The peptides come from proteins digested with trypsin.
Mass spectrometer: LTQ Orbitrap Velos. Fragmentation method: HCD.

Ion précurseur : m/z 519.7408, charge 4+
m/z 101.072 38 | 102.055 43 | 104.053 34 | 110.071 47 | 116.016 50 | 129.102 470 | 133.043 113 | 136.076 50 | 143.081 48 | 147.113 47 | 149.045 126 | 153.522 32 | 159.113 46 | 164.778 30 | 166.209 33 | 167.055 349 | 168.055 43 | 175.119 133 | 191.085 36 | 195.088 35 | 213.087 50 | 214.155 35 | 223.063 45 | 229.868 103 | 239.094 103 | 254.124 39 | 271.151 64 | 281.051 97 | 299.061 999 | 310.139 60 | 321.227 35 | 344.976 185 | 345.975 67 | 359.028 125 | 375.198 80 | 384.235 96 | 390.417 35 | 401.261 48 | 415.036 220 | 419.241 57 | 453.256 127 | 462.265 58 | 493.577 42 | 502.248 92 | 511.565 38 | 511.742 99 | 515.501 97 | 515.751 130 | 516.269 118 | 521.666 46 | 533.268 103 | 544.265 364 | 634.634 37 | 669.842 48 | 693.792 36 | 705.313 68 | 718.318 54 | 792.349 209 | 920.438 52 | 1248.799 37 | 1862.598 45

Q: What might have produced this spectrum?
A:
  NRLC(cam)PPDDSTKSGDSAAER (99%)

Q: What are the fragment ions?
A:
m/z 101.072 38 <unknown> | 102.055 43 <Imm-E> | 104.053 34 <unknown> | 110.071 47 <unknown> | 116.016 50 <unknown> | 129.102 470 <unknown> | 133.043 113 <Imm-C(cam)> | 136.076 50 <unknown> | 143.081 48 <unknown> | 147.113 47 <unknown> | 149.045 126 <unknown> | 153.522 32 <unknown> | 159.113 46 <unknown> | 164.778 30 <unknown> | 166.209 33 <unknown> | 167.055 349 <unknown> | 168.055 43 <unknown> | 175.119 133 <y1> | 191.085 36 <unknown> | 195.088 35 <unknown> | 213.087 50 <unknown> | 214.155 35 <unknown> | 223.063 45 <unknown> | 229.868 103 <unknown> | 239.094 103 <unknown> | 254.124 39 <b2-NH3> | 271.151 64 <b2> | 281.051 97 <unknown> | 299.061 999 <unknown> | 310.139 60 <internal-PPD> | 321.227 35 <unknown> | 344.976 185 <unknown> | 345.975 67 <unknown> | 359.028 125 <unknown> | 375.198 80 <y3> | 384.235 96 <b3> | 390.417 35 <unknown> | 401.261 48 <unknown> | 415.036 220 <unknown> | 419.241 57 <unknown> | 453.256 127 <unknown> | 462.265 58 <unknown> | 493.577 42 <unknown> | 502.248 92 <y10-H2O^2> | 511.565 38 <y15^3> | 511.742 99 <unknown> | 515.501 97 <unknown> | 515.751 130 <unknown> | 516.269 118 <a4> | 521.666 46 <unknown> | 533.268 103 <y5> | 544.265 364 <b4> | 634.634 37 <unknown> | 669.842 48 <unknown> | 693.792 36 <unknown> | 705.313 68 <y7> | 718.318 54 <y14^2> | 792.349 209 <y8> | 920.438 52 <y9> | 1248.799 37 <unknown> | 1862.598 45 <unknown>

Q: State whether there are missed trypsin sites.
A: 2 in total, after R2 and K11.

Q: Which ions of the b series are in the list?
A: b2, b3 and b4.

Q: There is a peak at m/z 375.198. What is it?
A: Ion y3 is the peak at m/z 375.198: the last 3 residues (AER), charge 1+.